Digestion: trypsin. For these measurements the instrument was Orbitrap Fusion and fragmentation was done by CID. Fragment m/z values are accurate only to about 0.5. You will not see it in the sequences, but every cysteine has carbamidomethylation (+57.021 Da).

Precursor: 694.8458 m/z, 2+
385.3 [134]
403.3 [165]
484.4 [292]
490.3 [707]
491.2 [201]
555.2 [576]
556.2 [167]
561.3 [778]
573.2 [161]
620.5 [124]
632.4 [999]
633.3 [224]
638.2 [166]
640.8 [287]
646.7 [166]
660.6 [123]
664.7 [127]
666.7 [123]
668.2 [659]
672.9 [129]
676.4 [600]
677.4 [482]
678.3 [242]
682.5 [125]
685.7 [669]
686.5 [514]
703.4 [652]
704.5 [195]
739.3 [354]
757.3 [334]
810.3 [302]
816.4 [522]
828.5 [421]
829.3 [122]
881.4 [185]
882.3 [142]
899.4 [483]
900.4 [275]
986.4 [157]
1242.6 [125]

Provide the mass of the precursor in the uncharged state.
From (m/z − 1.00728) × 2 we get 1387.677 Da.

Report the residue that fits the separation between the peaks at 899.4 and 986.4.
The observed gap, 87.0, agrees with the residue mass of serine (S), 87.0.

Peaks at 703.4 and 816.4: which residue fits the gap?
The residue mass of leucine or isoleucine (L/I) is 113.1, which matches the gap of 113.0.

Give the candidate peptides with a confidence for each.
EEQDALAAASQQK
Est. probability: 99%

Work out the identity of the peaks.
- 385.3: y3-H2O
- 403.3: y3
- 484.4: b4-H2O
- 490.3: y4
- 491.2: y4 M+1
- 555.2: b5-H2O
- 561.3: y5
- 573.2: b5
- 632.4: y6
- 633.3: y6 M+1
- 668.2: b6-H2O
- 685.7: prec-H2O(2+)
- 703.4: y7
- 704.5: y7 M+1
- 739.3: b7-H2O
- 757.3: b7
- 816.4: y8
- 828.5: b8
- 829.3: b8 M+1
- 881.4: b9-H2O
- 899.4: b9
- 900.4: b9 M+1
- 986.4: b10
- 1242.6: b12

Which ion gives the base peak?
It is y6 at m/z 632.4: the last 6 residues (AASQQK), charge 1+.